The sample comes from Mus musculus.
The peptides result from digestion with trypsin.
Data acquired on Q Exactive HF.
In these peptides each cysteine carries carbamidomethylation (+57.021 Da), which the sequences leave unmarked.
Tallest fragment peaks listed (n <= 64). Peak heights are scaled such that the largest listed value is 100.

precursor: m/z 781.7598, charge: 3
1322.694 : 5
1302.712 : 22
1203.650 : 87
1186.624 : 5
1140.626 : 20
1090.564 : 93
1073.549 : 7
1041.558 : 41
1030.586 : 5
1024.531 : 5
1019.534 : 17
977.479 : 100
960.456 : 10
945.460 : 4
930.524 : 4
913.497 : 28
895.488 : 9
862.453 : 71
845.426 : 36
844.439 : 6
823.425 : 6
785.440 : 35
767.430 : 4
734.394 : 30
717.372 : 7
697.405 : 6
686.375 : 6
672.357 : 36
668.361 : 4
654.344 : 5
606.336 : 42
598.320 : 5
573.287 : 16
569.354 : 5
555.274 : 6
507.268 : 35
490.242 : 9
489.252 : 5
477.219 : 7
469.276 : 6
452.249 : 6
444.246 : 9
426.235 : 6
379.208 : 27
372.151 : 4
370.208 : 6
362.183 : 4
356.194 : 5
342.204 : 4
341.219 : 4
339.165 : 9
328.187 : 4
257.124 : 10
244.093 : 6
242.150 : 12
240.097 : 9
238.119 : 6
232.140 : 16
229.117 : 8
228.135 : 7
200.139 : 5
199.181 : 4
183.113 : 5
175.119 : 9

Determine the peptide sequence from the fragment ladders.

The 3+ precursor ion, m/z 781.7598, has neutral mass 2342.258 Da.

y fragments, read from the C-terminus, starting with one water and one proton (19.018):
y1 175.119: +156.101 = R
y2 232.140: +57.021 = G
y3 379.208: +147.068 = F
y4 507.268: +128.060 = Q
y5 606.336: +99.068 = V
y6 734.394: +128.058 = Q
y7 862.453: +128.059 = Q
y8 977.479: +115.026 = D
y9 1090.564: +113.085 = L/I
y10 1203.650: +113.086 = L/I
y11 1302.712: +99.062 = V
Last y -> MH+ (whole peptide): 1040.55 = residues not identified by this step

b series, read from the N-terminus, beginning at a proton (1.007):
b? 444.246: +443.239 = residues not identified by this step
b? 573.287: +129.041 = E
b? 672.357: +99.070 = V
b? 785.440: +113.083 = L/I
b? 913.497: +128.057 = Q
b? 1041.558: +128.061 = Q
b? 1140.626: +99.068 = V

Putting the steps together: {443.239}EVLQQVLLDQQVQFGR. This is not a full sequence. L = Leu or Ile.

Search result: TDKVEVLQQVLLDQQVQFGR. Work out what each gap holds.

TDKV weighs 443.238, for the gap of 443.239.
The whole peptide comes to 2342.259 Da, against 2342.258 measured.

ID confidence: 99%
Matched peaks:
- 175.119: y1
- 232.140: y2
- 379.208: y3
- 507.268: y4
- 606.336: y5
- 734.394: y6
- 862.453: y7
- 977.479: y8
- 1090.564: y9
- 1203.650: y10
- 1302.712: y11
- 444.246: b4
- 573.287: b5
- 672.357: b6
- 785.440: b7
- 913.497: b8
- 1041.558: b9
- 1140.626: b10
- 362.183: y3-NH3
- 490.242: y4-NH3
- 717.372: y6-NH3
- 845.426: y7-NH3
- 960.456: y8-NH3
- 1186.624: y10-NH3
- 426.235: b4-H2O
- 555.274: b5-H2O
- 654.344: b6-H2O
- 767.430: b7-H2O
- 895.488: b8-H2O
- 1024.531: b9-NH3
- 200.139: int QV-CO
- 228.135: int QV
- 229.117: int VE
- 242.150: int LQ
- 244.093: int DQ
- 257.124: int QQ
- 328.187: int VEV
- 341.219: int VLQ
- 342.204: int EVL
- 356.194: int QQV
- 370.208: int LQQ
- 372.151: int DQQ
- 469.276: int VLQQ